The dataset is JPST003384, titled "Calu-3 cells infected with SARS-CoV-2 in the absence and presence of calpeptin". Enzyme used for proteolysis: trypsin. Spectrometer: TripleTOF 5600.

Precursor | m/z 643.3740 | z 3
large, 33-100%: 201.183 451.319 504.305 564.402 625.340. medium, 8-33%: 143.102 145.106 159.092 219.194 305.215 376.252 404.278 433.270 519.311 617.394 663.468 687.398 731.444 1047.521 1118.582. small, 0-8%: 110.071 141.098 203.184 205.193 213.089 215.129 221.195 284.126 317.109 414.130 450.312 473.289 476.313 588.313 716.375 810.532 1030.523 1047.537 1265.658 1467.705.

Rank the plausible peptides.
(+304.21)-AGALNSNDAFVLK(+304.21) [0.99]

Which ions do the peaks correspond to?
451.319 y1 | 564.402 y2 | 504.305 b3 | 617.394 b4 | 663.468 y3 | 376.252 b1 | 731.444 b5 | 1118.582 b9 | 433.270 b2 | 305.215 whole tag | 1047.537 b8 | 1265.658 b10 | 810.532 y4 | 476.313 a3 | 317.109 internal SND | 1030.523 b8-NH3

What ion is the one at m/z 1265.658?
Peak m/z 1265.658 -> b10: the first 10 residues (AGALNSNDAF), charge 1+.

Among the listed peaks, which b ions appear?
b1, b2, b3, b4, b5, b8, b9 and b10.